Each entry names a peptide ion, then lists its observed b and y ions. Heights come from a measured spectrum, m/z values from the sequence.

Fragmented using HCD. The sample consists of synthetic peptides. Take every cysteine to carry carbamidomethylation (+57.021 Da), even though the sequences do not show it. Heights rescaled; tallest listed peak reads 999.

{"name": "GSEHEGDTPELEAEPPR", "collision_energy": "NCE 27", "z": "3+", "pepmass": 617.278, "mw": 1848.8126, "msms": {"175.1190": [101, "y1"], "185.1159": [71, "y3++"], "272.1717": [80, "y2"], "369.2245": [999, "y3"], "406.2191": [120, "y7++"], "411.1623": [39, "b4"], "455.6805": [89, "b9++"], "498.2671": [381, "y4"], "519.2667": [257, "y9++"], "520.2018": [292, "b10++"], "540.2049": [55, "b5"], "569.3042": [879, "y5"], "576.7438": [211, "b11++"], "641.2651": [215, "b12++"], "676.7837": [108, "b13++"], "698.3468": [701, "y6"], "712.2533": [101, "b7"], "811.4308": [305, "y7"], "813.3010": [439, "b8"], "940.4734": [90, "y8"], "1039.3964": [501, "b10"], "1152.4803": [136, "b11"], "1281.5229": [37, "b12"]}}

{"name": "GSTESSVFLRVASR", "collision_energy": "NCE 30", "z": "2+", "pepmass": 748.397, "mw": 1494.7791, "msms": {"145.0608": [18, "b2"], "175.1190": [569, "y1"], "246.1084": [43, "b3"], "262.1510": [83, "y2"], "333.1881": [139, "y3"], "375.1510": [87, "b4"], "424.7587": [51, "y7++"], "432.2565": [228, "y4"], "474.2929": [86, "y8++"], "517.8089": [44, "y9++"], "532.7722": [39, "b10++"], "549.2151": [36, "b6"], "561.3250": [999, "y10++"], "588.3576": [36, "y5"], "625.8462": [62, "y11++"], "648.2835": [52, "b7"], "676.3701": [149, "y12++"], "848.5101": [39, "y7"], "1034.6106": [34, "y9"], "1064.5371": [145, "b10"], "1163.6055": [86, "b11"], "1234.6426": [163, "b12"], "1321.6747": [252, "b13"]}}

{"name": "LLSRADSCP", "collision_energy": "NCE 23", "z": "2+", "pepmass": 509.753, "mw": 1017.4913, "msms": {"116.0706": [850, "y1"], "227.1754": [111, "b2"], "276.1013": [129, "y2"], "452.2213": [215, "b8++"], "743.4046": [152, "b7"], "792.3305": [318, "y7"], "903.4353": [999, "b8"], "905.4146": [74, "y8"]}}

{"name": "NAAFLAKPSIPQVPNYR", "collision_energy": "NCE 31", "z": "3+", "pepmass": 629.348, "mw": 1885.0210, "msms": {"175.1190": [51, "y1"], "186.0873": [614, "b2"], "257.1244": [505, "b3"], "275.1426": [87, "y4++"], "338.1823": [104, "y2"], "404.1928": [137, "b4"], "437.2325": [575, "y7++"], "452.2252": [39, "y3"], "507.2926": [15, "b10++"], "517.2769": [83, "b5"], "549.2780": [991, "y4"], "585.8170": [81, "y10++"], "588.3140": [86, "b6"], "648.3464": [367, "y5"], "649.8644": [184, "y11++"], "685.3830": [92, "y12++"], "716.4090": [19, "b7"], "741.9250": [73, "y13++"], "776.4050": [223, "y6"], "813.4617": [16, "b8"], "815.4592": [167, "y14++"], "850.9778": [105, "y15++"], "873.4577": [999, "y7"], "886.4963": [14, "y16++"], "900.4938": [85, "b9"], "986.5418": [34, "y8"], "1013.5778": [143, "b10"], "1073.5739": [46, "y9"], "1170.6266": [868, "y10"], "1238.6892": [15, "b12"], "1298.7216": [31, "y11"], "1369.7587": [25, "y12"]}}

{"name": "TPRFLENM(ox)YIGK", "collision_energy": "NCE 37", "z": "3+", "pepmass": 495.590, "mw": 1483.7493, "msms": {"147.1128": [238, "y1"], "159.1128": [4, "y3++"], "178.1080": [12, "b3++"], "199.1077": [27, "b2"], "204.1343": [999, "y2"], "251.6423": [34, "b4++"], "308.1843": [42, "b5++"], "314.1622": [7, "y5++"], "317.2183": [387, "y3"], "355.2088": [214, "b3"], "371.1836": [17, "y6++"], "372.7056": [24, "b6++"], "429.7271": [53, "b7++"], "480.2816": [250, "y4"], "502.2773": [324, "b4"], "615.3613": [283, "b5"], "627.3171": [76, "y5"], "643.8317": [13, "y10++"], "692.3581": [34, "y11++"], "741.3600": [72, "y6"], "744.4039": [242, "b6"], "858.4468": [174, "b7"], "870.4026": [14, "y7"], "1005.4822": [36, "b8"], "1383.7090": [5, "y11"]}}